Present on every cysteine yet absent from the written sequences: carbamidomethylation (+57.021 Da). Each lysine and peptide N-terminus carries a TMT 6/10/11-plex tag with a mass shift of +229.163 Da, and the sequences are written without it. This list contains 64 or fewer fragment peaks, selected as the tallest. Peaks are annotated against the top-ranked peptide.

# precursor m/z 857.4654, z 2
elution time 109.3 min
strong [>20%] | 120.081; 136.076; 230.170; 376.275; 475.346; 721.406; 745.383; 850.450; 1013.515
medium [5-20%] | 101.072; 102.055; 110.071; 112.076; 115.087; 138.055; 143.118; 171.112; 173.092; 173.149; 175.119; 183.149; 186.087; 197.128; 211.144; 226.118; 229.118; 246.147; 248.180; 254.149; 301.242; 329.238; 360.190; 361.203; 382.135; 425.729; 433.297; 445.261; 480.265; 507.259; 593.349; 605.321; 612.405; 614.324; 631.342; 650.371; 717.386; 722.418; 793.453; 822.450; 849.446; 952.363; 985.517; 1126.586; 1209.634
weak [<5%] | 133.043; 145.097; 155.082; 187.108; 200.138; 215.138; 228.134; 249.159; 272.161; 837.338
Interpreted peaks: y2 = 246.15, b2 = 480.27, b3 = 593.35, b4 = 650.37, b5 = 721.41, b6 = 850.45, b7 = 1013.52, y2-H2O = 228.13, y2-NH3 = 229.12, b9-H2O = 1209.63, a6 = 822.45, a7 = 985.52, int(TAV-H2O) = 254.15, int(TAV) = 272.16, immonium E = 102.06, immonium Y = 136.08, tag ion = 230.17
Proposed peptide: SYLGAEYITAVANL
Match confidence: 99%
Modified residues: only the fixed ones
Chemical formula: C76[13C]4H125N16[15N]O24
Precursor error: -1.5 ppm
Explained intensity: 46%
Cleavages seen: 7 of 13
Stretches of unproven order: S1-Y2, I8-A12, N13-L14

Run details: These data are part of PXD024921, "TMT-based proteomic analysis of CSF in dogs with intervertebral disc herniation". Taxon: Canis lupus familiaris. Recorded for this sample: material: cerebrospinal fluid; multiplexed groups: intervertebral disc herniation and healthy control, with pooled internal standard. Enzymatic digestion was performed using trypsin. Instrument of acquisition: Q Exactive Plus.